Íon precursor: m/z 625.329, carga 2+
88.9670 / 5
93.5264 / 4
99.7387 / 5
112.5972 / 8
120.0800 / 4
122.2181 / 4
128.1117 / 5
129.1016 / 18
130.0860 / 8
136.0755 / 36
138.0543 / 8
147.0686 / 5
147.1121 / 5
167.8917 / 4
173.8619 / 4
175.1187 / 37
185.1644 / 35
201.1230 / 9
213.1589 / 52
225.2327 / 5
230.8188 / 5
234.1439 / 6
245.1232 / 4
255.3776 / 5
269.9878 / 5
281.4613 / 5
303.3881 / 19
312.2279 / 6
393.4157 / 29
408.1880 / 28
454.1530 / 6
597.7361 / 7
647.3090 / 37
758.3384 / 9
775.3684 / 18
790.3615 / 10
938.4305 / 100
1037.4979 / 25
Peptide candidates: {"VLVYQGSAEQR": "99%"}
Mods: none; Formula: C54H88N16O18; Monoisotopic mass: 1248.6463 Da; Intensity explained: 60%; Cleavages seen: 5 of 10; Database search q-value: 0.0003; Neutral mass: 1248.643 Da; Stretches of unproven order: V1-L2, G6-Q10
Ion assignments:
| m/z | ion |
|---|---|
| 136.08 | immonium Y |
| 175.12 | y1 |
| 185.16 | a2 |
| 213.16 | b2 |
| 312.23 | b3 |
| 647.31 | y6 |
| 758.34 | y7-NH3 |
| 775.37 | y7 |
| 938.43 | y8 |
| 1037.50 | y9 |

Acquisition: Sample organism: Schistosoma mansoni. Recorded for this sample: material: esophageal fragment of adult worm; time: adult, 45 days after mouse infection. Digestion of the proteins employed trypsin. Analysis was carried out on Q Exactive HF.